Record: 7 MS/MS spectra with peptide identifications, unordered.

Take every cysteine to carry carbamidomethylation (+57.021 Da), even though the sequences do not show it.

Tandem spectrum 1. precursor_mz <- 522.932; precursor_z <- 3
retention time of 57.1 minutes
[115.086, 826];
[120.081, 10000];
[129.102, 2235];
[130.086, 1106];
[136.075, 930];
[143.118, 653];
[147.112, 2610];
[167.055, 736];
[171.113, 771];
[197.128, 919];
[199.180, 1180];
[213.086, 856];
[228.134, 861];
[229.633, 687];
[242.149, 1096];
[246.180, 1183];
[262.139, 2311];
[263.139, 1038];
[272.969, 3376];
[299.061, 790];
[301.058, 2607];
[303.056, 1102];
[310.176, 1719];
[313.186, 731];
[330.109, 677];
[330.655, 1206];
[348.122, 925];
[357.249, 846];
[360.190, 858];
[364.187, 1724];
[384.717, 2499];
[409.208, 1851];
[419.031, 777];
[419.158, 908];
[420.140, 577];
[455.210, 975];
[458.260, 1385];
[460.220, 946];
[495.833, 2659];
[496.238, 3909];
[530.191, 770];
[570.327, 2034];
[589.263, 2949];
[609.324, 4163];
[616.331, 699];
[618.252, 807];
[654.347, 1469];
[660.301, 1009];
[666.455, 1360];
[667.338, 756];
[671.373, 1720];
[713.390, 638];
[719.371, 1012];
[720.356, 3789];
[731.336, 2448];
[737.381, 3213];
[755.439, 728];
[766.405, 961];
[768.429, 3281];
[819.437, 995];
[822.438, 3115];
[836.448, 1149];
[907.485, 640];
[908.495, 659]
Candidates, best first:
1. IQAM(+15.99)EAAVQLSFDK 0.99
Calculated monoisotopic mass: 1565.7759 Da; Matched intensity: 53%
Explained peaks:
[115.086, 826] ?;
[120.081, 10000] imm F;
[129.102, 2235] y1-H2O+;
[130.086, 1106] y1-NH3+;
[136.075, 930] ?;
[143.118, 653] internal AV-CO;
[147.112, 2610] y1+;
[167.055, 736] ?;
[171.113, 771] internal AV;
[197.128, 919] ?;
[199.180, 1180] ?;
[213.086, 856] ?;
[228.134, 861] internal VQ;
[229.633, 687] ?;
[242.149, 1096] b2+;
[246.180, 1183] ?;
[262.139, 2311] y2+;
[263.139, 1038] ?;
[272.969, 3376] ?;
[299.061, 790] ?;
[301.058, 2607] ?;
[303.056, 1102] ?;
[310.176, 1719] ?;
[313.186, 731] b3+;
[330.109, 677] internal AM(+15.99)E-H2O;
[330.655, 1206] ?;
[348.122, 925] internal AM(+15.99)E;
[357.249, 846] ?;
[360.190, 858] y6-H2O++;
[364.187, 1724] ?;
[384.717, 2499] ?;
[409.208, 1851] y3+;
[419.031, 777] ?;
[419.158, 908] internal AM(+15.99)EA;
[420.140, 577] ?;
[455.210, 975] ?;
[458.260, 1385] ?;
[460.220, 946] b4+;
[495.833, 2659] ?;
[496.238, 3909] y4+;
[530.191, 770] ?;
[570.327, 2034] ?;
[589.263, 2949] b5+;
[609.324, 4163] y5+;
[616.331, 699] ?;
[618.252, 807] ?;
[654.347, 1469] ?;
[660.301, 1009] b6+;
[666.455, 1360] ?;
[667.338, 756] b7-CH4SO+;
[671.373, 1720] ?;
[713.390, 638] ?;
[719.371, 1012] y6-H2O+;
[720.356, 3789] y6-NH3+;
[731.336, 2448] b7+;
[737.381, 3213] y6+;
[755.439, 728] ?;
[766.405, 961] b8-CH4SO+;
[768.429, 3281] ?;
[819.437, 995] ?;
[822.438, 3115] ?;
[836.448, 1149] y7+;
[907.485, 640] y8+;
[908.495, 659] y8+ 13C

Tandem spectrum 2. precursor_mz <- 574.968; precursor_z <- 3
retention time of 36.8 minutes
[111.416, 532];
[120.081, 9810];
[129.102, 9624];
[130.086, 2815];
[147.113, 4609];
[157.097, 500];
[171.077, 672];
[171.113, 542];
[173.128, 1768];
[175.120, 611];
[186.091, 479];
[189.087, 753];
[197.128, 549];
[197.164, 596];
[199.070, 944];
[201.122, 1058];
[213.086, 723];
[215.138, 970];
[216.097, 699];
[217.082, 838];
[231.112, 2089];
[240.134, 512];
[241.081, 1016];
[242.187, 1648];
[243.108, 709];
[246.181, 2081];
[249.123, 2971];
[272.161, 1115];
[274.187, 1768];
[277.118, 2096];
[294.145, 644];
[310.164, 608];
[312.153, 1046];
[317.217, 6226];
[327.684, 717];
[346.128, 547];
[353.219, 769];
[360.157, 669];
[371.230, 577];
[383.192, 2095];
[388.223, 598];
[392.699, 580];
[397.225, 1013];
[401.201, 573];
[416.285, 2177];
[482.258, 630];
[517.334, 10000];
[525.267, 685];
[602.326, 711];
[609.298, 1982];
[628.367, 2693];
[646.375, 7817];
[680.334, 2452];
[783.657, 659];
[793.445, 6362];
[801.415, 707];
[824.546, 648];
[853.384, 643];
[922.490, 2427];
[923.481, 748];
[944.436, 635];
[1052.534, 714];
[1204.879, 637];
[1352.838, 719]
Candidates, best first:
1. LKQNTSEQ(+0.98)FETVAVK 0.85
2. LKQ(+0.98)NTSEQFETVAVK 0.15
The doubt is over which residue is modified.
Calculated monoisotopic mass: 1721.8836 Da; Matched intensity: 76%
Explained peaks (best match):
[111.416, 532] ?;
[120.081, 9810] imm F;
[129.102, 9624] y1-H2O+;
[130.086, 2815] y1-NH3+;
[147.113, 4609] y1+;
[157.097, 500] ?;
[171.077, 672] internal TS-H2O;
[171.113, 542] internal VA;
[173.128, 1768] internal TV-CO;
[175.120, 611] ?;
[186.091, 479] ?;
[189.087, 753] internal TS;
[197.128, 549] ?;
[197.164, 596] ?;
[199.070, 944] internal SE-H2O;
[201.122, 1058] internal TV;
[213.086, 723] ?;
[215.138, 970] ?;
[216.097, 699] internal NT;
[217.082, 838] internal SE;
[231.112, 2089] ?;
[240.134, 512] ?;
[241.081, 1016] ?;
[242.187, 1648] b2+;
[243.108, 709] internal QN;
[246.181, 2081] y2+;
[249.123, 2971] internal Q(+0.98)F-CO;
[272.161, 1115] internal TVA;
[274.187, 1768] ?;
[277.118, 2096] internal Q(+0.98)F;
[294.145, 644] ?;
[310.164, 608] ?;
[312.153, 1046] ?;
[317.217, 6226] y3+;
[327.684, 717] b6-H2O++;
[346.128, 547] ?;
[353.219, 769] b3-NH3+;
[360.157, 669] ?;
[371.230, 577] internal TVAV;
[383.192, 2095] ?;
[388.223, 598] y7-H2O++;
[392.699, 580] b7-NH3++;
[397.225, 1013] y7++;
[401.201, 573] internal ETVA;
[416.285, 2177] y4+;
[482.258, 630] ?;
[517.334, 10000] y5+;
[525.267, 685] ?;
[602.326, 711] ?;
[609.298, 1982] ?;
[628.367, 2693] y6-H2O+;
[646.375, 7817] y6+;
[680.334, 2452] ?;
[783.657, 659] ?;
[793.445, 6362] y7+;
[801.415, 707] b7+;
[824.546, 648] ?;
[853.384, 643] ?;
[922.490, 2427] y8+;
[923.481, 748] ?;
[944.436, 635] ?;
[1052.534, 714] ?;
[1204.879, 637] ?;
[1352.838, 719] ?

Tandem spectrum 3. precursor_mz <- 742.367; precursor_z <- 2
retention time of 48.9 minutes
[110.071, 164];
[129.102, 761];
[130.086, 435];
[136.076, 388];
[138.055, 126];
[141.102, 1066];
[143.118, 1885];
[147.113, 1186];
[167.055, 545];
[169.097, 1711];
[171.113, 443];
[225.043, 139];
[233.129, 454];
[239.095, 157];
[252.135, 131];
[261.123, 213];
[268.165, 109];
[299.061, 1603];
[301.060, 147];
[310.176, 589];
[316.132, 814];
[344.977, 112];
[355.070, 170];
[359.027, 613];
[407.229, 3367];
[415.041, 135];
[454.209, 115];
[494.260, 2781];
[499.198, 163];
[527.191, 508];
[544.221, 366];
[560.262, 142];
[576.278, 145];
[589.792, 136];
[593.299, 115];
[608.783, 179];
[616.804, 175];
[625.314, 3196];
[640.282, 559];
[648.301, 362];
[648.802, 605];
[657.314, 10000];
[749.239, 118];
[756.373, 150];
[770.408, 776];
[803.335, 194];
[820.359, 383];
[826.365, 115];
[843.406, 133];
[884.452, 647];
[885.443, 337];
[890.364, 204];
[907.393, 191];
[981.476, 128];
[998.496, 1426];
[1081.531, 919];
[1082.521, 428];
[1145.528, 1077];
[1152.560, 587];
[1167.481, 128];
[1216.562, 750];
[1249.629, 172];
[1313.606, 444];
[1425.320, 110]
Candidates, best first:
1. GLPAM(+15.99)NNLYSPYK 0.98
Calculated monoisotopic mass: 1482.7177 Da; Matched intensity: 53%
Explained peaks:
[110.071, 164] ?;
[129.102, 761] y1-H2O+;
[130.086, 435] y1-NH3+;
[136.076, 388] imm Y;
[138.055, 126] ?;
[141.102, 1066] internal PA-CO;
[143.118, 1885] a2+;
[147.113, 1186] y1+;
[167.055, 545] ?;
[169.097, 1711] internal PA;
[171.113, 443] b2+;
[225.043, 139] ?;
[233.129, 454] internal PY-CO;
[239.095, 157] ?;
[252.135, 131] ?;
[261.123, 213] internal PY;
[268.165, 109] b3+;
[299.061, 1603] ?;
[301.060, 147] ?;
[310.176, 589] y2+;
[316.132, 814] internal PAM(+15.99);
[344.977, 112] ?;
[355.070, 170] ?;
[359.027, 613] ?;
[407.229, 3367] y3+;
[415.041, 135] ?;
[454.209, 115] ?;
[494.260, 2781] y4+;
[499.198, 163] ?;
[527.191, 508] ?;
[544.221, 366] internal PAM(+15.99)NN;
[560.262, 142] ?;
[576.278, 145] ?;
[589.792, 136] ?;
[593.299, 115] ?;
[608.783, 179] y10++;
[616.804, 175] ?;
[625.314, 3196] ?;
[640.282, 559] ?;
[648.301, 362] y11-H2O++;
[648.802, 605] y11-NH3++;
[657.314, 10000] ?;
[749.239, 118] ?;
[756.373, 150] ?;
[770.408, 776] y6+;
[803.335, 194] ?;
[820.359, 383] ?;
[826.365, 115] ?;
[843.406, 133] ?;
[884.452, 647] y7+;
[885.443, 337] ?;
[890.364, 204] ?;
[907.393, 191] ?;
[981.476, 128] y8-NH3+;
[998.496, 1426] y8+;
[1081.531, 919] y9-CH4SO+;
[1082.521, 428] ?;
[1145.528, 1077] y9+;
[1152.560, 587] y10-CH4SO+;
[1167.481, 128] ?;
[1216.562, 750] y10+;
[1249.629, 172] ?;
[1313.606, 444] y11+;
[1425.320, 110] ?

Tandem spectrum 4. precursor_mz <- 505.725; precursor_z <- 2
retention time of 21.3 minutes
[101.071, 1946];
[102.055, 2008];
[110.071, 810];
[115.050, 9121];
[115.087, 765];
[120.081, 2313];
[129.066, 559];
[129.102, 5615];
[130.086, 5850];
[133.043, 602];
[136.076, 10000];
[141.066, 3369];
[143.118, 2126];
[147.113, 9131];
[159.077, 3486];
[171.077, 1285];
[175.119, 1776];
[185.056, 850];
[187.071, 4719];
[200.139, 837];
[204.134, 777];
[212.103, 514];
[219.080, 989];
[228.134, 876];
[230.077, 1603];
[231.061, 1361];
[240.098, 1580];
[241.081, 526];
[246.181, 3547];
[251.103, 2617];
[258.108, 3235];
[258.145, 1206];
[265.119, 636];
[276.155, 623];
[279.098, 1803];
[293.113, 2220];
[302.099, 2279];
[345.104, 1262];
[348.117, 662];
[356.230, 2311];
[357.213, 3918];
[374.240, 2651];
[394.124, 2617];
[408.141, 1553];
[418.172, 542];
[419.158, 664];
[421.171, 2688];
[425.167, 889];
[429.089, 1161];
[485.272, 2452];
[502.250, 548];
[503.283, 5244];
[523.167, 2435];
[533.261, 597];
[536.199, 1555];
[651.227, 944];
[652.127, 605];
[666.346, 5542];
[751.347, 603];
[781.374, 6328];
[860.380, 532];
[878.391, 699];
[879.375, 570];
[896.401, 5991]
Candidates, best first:
1. (+43.01)-ADDYEQVK 0.99
Calculated monoisotopic mass: 1009.4353 Da; Matched intensity: 75%
Explained peaks:
[101.071, 1946] imm Q;
[102.055, 2008] imm E;
[110.071, 810] ?;
[115.050, 9121] b1+;
[115.087, 765] ?;
[120.081, 2313] ?;
[129.066, 559] ?;
[129.102, 5615] y1-H2O+;
[130.086, 5850] y1-NH3+;
[133.043, 602] ?;
[136.076, 10000] imm Y;
[141.066, 3369] ?;
[143.118, 2126] ?;
[147.113, 9131] y1+;
[159.077, 3486] ?;
[171.077, 1285] ?;
[175.119, 1776] ?;
[185.056, 850] ?;
[187.071, 4719] ?;
[200.139, 837] internal QV-CO;
[204.134, 777] ?;
[212.103, 514] ?;
[219.080, 989] ?;
[228.134, 876] internal QV;
[230.077, 1603] b2+;
[231.061, 1361] internal DD;
[240.098, 1580] internal EQ-H2O;
[241.081, 526] ?;
[246.181, 3547] y2+;
[251.103, 2617] internal DY-CO;
[258.108, 3235] internal EQ;
[258.145, 1206] ?;
[265.119, 636] internal YE-CO;
[276.155, 623] ?;
[279.098, 1803] internal DY;
[293.113, 2220] internal YE;
[302.099, 2279] ?;
[345.104, 1262] b3+;
[348.117, 662] ?;
[356.230, 2311] y3-H2O+;
[357.213, 3918] y3-NH3+;
[374.240, 2651] y3+;
[394.124, 2617] internal DDY;
[408.141, 1553] internal DYE;
[418.172, 542] ?;
[419.158, 664] ?;
[421.171, 2688] internal YEQ;
[425.167, 889] ?;
[429.089, 1161] ?;
[485.272, 2452] y4-H2O+;
[502.250, 548] ?;
[503.283, 5244] y4+;
[523.167, 2435] internal DDYE;
[533.261, 597] ?;
[536.199, 1555] internal DYEQ;
[651.227, 944] ?;
[652.127, 605] ?;
[666.346, 5542] y5+;
[751.347, 603] ?;
[781.374, 6328] y6+;
[860.380, 532] ?;
[878.391, 699] y7-H2O+;
[879.375, 570] y7-NH3+;
[896.401, 5991] y7+

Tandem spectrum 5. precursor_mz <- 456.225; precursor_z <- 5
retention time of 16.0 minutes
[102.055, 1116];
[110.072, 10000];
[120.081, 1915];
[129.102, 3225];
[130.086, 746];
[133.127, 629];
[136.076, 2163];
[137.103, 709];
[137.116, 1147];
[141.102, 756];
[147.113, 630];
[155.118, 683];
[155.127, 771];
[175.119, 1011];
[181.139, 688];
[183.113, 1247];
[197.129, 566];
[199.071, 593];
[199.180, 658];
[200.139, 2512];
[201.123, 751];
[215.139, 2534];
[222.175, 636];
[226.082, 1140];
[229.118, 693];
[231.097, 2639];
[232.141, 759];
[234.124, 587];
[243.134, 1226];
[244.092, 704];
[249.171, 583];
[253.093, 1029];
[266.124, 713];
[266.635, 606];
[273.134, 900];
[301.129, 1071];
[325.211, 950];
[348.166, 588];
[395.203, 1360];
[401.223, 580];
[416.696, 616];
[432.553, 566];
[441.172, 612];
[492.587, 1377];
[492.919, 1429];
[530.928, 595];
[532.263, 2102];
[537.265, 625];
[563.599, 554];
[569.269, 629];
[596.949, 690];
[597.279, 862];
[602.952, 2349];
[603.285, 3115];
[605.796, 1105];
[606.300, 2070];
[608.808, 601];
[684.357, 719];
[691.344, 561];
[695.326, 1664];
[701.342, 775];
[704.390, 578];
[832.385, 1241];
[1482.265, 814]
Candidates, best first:
1. LENITDDHKHQIHYHYGR with an M+1 precursor 0.90
Calculated monoisotopic mass: 2275.0883 Da; Matched intensity: 60%
Explained peaks:
[102.055, 1116] imm E;
[110.072, 10000] imm H;
[120.081, 1915] ?;
[129.102, 3225] ?;
[130.086, 746] ?;
[133.127, 629] ?;
[136.076, 2163] imm Y;
[137.103, 709] ?;
[137.116, 1147] ?;
[141.102, 756] ?;
[147.113, 630] ?;
[155.118, 683] ?;
[155.127, 771] ?;
[175.119, 1011] y1+;
[181.139, 688] ?;
[183.113, 1247] ?;
[197.129, 566] ?;
[199.071, 593] ?;
[199.180, 658] ?;
[200.139, 2512] ?;
[201.123, 751] ?;
[215.139, 2534] a2+;
[222.175, 636] ?;
[226.082, 1140] internal EN-H2O;
[229.118, 693] ?;
[231.097, 2639] ?;
[232.141, 759] y2+;
[234.124, 587] ?;
[243.134, 1226] b2+;
[244.092, 704] internal EN;
[249.171, 583] ?;
[253.093, 1029] internal DH;
[266.124, 713] internal HQ;
[266.635, 606] y4++;
[273.134, 900] internal HY-CO;
[301.129, 1071] internal HY;
[325.211, 950] ?;
[348.166, 588] y5++;
[395.203, 1360] y3+;
[401.223, 580] ?;
[416.696, 616] y6++;
[432.553, 566] ?;
[441.172, 612] ?;
[492.587, 1377] y11+++;
[492.919, 1429] y11+++ 13C;
[530.928, 595] y12+++;
[532.263, 2102] y4+;
[537.265, 625] y8++;
[563.599, 554] ?;
[569.269, 629] y13+++;
[596.949, 690] ?;
[597.279, 862] y9-NH3++;
[602.952, 2349] y14+++;
[603.285, 3115] y14+++ 13C;
[605.796, 1105] y9++;
[606.300, 2070] y9++ 13C;
[608.808, 601] ?;
[684.357, 719] ?;
[691.344, 561] ?;
[695.326, 1664] y5+;
[701.342, 775] ?;
[704.390, 578] ?;
[832.385, 1241] y6+;
[1482.265, 814] ?

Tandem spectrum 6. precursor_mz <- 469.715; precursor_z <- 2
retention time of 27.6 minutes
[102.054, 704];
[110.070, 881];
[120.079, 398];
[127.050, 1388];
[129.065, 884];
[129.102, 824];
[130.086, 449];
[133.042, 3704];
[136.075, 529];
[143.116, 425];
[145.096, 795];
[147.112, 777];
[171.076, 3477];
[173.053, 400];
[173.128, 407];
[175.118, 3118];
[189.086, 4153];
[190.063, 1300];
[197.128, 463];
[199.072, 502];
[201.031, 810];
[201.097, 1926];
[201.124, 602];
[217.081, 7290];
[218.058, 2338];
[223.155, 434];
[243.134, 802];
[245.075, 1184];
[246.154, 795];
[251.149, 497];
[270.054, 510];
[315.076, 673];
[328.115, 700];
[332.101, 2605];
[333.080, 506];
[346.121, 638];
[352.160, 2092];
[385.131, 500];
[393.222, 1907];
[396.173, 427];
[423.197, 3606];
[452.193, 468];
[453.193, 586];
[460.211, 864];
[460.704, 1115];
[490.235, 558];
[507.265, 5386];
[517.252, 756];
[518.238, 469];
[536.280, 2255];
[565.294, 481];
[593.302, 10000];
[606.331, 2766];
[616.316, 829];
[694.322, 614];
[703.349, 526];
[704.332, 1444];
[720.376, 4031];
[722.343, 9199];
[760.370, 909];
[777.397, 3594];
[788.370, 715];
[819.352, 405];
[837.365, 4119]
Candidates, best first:
1. CGNVNFAR with an M+1 precursor 0.90
Calculated monoisotopic mass: 936.4236 Da; Matched intensity: 34%
Explained peaks:
[102.054, 704] ?;
[110.070, 881] ?;
[120.079, 398] imm F;
[127.050, 1388] ?;
[129.065, 884] ?;
[129.102, 824] ?;
[130.086, 449] ?;
[133.042, 3704] a1+;
[136.075, 529] ?;
[143.116, 425] ?;
[145.096, 795] ?;
[147.112, 777] ?;
[171.076, 3477] ?;
[173.053, 400] ?;
[173.128, 407] ?;
[175.118, 3118] y1+;
[189.086, 4153] ?;
[190.063, 1300] a2+;
[197.128, 463] ?;
[199.072, 502] ?;
[201.031, 810] ?;
[201.097, 1926] ?;
[201.124, 602] ?;
[217.081, 7290] ?;
[218.058, 2338] b2+;
[223.155, 434] ?;
[243.134, 802] ?;
[245.075, 1184] ?;
[246.154, 795] y2+;
[251.149, 497] ?;
[270.054, 510] ?;
[315.076, 673] b3-NH3+;
[328.115, 700] ?;
[332.101, 2605] b3+;
[333.080, 506] ?;
[346.121, 638] ?;
[352.160, 2092] ?;
[385.131, 500] ?;
[393.222, 1907] y3+;
[396.173, 427] ?;
[423.197, 3606] ?;
[452.193, 468] ?;
[453.193, 586] ?;
[460.211, 864] prec-H2O++;
[460.704, 1115] prec-NH3++;
[490.235, 558] y4-NH3+;
[507.265, 5386] y4+;
[517.252, 756] ?;
[518.238, 469] ?;
[536.280, 2255] ?;
[565.294, 481] ?;
[593.302, 10000] ?;
[606.331, 2766] y5+;
[616.316, 829] ?;
[694.322, 614] ?;
[703.349, 526] y6-NH3+;
[704.332, 1444] ?;
[720.376, 4031] y6+;
[722.343, 9199] ?;
[760.370, 909] y7-NH3+;
[777.397, 3594] y7+;
[788.370, 715] ?;
[819.352, 405] ?;
[837.365, 4119] ?

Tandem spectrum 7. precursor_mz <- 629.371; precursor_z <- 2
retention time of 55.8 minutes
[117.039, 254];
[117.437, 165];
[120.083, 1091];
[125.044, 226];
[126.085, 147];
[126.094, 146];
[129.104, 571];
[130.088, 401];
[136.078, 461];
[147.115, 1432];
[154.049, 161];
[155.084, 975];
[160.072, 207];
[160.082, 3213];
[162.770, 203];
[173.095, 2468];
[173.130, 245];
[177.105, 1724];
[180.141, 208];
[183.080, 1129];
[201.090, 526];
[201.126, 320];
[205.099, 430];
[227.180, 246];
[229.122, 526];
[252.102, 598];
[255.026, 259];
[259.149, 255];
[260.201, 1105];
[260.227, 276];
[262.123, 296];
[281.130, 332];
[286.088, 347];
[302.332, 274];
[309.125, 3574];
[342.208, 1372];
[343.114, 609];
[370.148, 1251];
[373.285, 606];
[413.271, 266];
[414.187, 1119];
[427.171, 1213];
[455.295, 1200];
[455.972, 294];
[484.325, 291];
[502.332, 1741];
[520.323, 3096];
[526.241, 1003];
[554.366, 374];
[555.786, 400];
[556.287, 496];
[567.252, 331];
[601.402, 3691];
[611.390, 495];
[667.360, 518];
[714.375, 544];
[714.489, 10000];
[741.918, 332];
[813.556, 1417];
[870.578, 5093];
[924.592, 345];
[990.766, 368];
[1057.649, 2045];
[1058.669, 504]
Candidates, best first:
1. (+43.01)-ALCRLVELLK 0.99
Calculated monoisotopic mass: 1256.7275 Da; Matched intensity: 34%
Explained peaks:
[117.039, 254] ?;
[117.437, 165] ?;
[120.083, 1091] ?;
[125.044, 226] ?;
[126.085, 147] ?;
[126.094, 146] ?;
[129.104, 571] y1-H2O+;
[130.088, 401] y1-NH3+;
[136.078, 461] ?;
[147.115, 1432] y1+;
[154.049, 161] ?;
[155.084, 975] ?;
[160.072, 207] ?;
[160.082, 3213] ?;
[162.770, 203] ?;
[173.095, 2468] ?;
[173.130, 245] ?;
[177.105, 1724] ?;
[180.141, 208] ?;
[183.080, 1129] ?;
[201.090, 526] ?;
[201.126, 320] ?;
[205.099, 430] ?;
[227.180, 246] ?;
[229.122, 526] ?;
[252.102, 598] ?;
[255.026, 259] ?;
[259.149, 255] ?;
[260.201, 1105] y2+;
[260.227, 276] ?;
[262.123, 296] ?;
[281.130, 332] ?;
[286.088, 347] ?;
[302.332, 274] ?;
[309.125, 3574] ?;
[342.208, 1372] internal LVE;
[343.114, 609] ?;
[370.148, 1251] ?;
[373.285, 606] y3+;
[413.271, 266] ?;
[414.187, 1119] ?;
[427.171, 1213] ?;
[455.295, 1200] internal LVEL;
[455.972, 294] ?;
[484.325, 291] y4-H2O+;
[502.332, 1741] y4+;
[520.323, 3096] ?;
[526.241, 1003] ?;
[554.366, 374] ?;
[555.786, 400] ?;
[556.287, 496] ?;
[567.252, 331] ?;
[601.402, 3691] y5+;
[611.390, 495] ?;
[667.360, 518] ?;
[714.375, 544] ?;
[714.489, 10000] y6+;
[741.918, 332] ?;
[813.556, 1417] ?;
[870.578, 5093] ?;
[924.592, 345] ?;
[990.766, 368] ?;
[1057.649, 2045] ?;
[1058.669, 504] ?

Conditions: The sample was sourced from Homo sapiens. The protease here was trypsin. Fragmentation type: HCD.